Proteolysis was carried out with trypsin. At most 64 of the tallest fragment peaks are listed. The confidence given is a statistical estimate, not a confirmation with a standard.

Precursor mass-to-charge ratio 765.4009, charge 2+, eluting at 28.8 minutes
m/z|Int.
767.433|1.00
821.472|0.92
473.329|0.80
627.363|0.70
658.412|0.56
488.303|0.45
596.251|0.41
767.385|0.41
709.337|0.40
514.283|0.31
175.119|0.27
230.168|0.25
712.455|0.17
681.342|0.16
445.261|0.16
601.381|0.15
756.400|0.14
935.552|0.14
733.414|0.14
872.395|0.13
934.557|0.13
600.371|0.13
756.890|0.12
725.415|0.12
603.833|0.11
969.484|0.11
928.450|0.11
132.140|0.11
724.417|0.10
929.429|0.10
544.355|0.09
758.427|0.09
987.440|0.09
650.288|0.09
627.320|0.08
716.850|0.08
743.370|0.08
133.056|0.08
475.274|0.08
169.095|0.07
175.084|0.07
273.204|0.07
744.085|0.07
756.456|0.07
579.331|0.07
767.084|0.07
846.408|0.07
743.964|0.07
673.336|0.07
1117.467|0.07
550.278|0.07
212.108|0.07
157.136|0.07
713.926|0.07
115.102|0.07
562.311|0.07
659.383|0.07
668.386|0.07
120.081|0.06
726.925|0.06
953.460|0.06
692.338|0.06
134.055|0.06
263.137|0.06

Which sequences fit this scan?
1) (tmt)-NTC(triox)LYGGAPK(tmt), probability 0.90

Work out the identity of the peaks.
230.168: tag ion
445.261: b2
473.329: y2
544.355: y3
596.251: b3
601.381: y4
658.412: y5
681.342: a4
709.337: b4
756.400: precursor-H2O^2+
756.890: precursor-NH3^2+
821.472: y6
872.395: b5
929.429: b6
934.557: y7
935.552: y7 13C

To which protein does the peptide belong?
RNA helicase (HaLaN_04795, A0A699YPB2, Haematococcus lacustris), residues 285 to 294 (shared; other genes: 2).

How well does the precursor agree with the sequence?
The deviation from the calculated m/z of 765.4053 is -5.8 ppm.

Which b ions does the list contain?
b2, b3, b4, b5 and b6.